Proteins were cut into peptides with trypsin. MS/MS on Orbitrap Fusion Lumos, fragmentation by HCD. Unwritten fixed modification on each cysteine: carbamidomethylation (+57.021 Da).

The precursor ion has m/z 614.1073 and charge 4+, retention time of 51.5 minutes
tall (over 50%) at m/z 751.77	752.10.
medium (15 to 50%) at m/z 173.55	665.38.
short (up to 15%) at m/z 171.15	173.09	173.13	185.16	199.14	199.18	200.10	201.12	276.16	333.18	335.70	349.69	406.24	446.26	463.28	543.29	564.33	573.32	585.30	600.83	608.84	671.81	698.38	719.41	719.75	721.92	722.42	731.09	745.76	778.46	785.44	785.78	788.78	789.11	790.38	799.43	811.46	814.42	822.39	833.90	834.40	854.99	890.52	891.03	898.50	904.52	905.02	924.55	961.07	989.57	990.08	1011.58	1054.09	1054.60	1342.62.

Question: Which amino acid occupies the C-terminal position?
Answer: K (lysine).

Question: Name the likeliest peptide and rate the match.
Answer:
  VTPTRTEIIILATRTQNVLGEK - secure, 99%

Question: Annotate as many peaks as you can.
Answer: [(173.09, "AT internal"), (173.13, "a(2)+"), (201.12, "b(2)+"), (276.16, "y(2)+"), (333.18, "y(3)+"), (446.26, "y(4)+"), (573.32, "y(10)++"), (585.30, "PTRTE internal"), (608.84, "y(11)++"), (665.38, "y(12)++"), (698.38, "PTRTEI internal"), (719.41, "y(19)+++"), (719.75, "y(19)+++ M+1"), (721.92, "y(13)++"), (722.42, "y(13)++ M+1"), (751.77, "y(20)+++"), (752.10, "y(20)+++ M+1"), (778.46, "y(14)++"), (785.44, "y(21)+++"), (785.78, "y(21)+++ M+1"), (890.52, "y(16)-H2O++"), (891.03, "y(16)-H2O++ M+1"), (898.50, "b(8)+"), (1011.58, "b(9)+")]

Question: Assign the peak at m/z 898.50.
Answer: m/z 898.50 = b(8)+; the first 8 residues (VTPTRTEI), charge 1+.

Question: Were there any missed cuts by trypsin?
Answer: 2, after R5 and R14.

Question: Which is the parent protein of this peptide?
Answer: Small ribosomal subunit protein uS3 (Rps3, P62908), residues 41 to 62.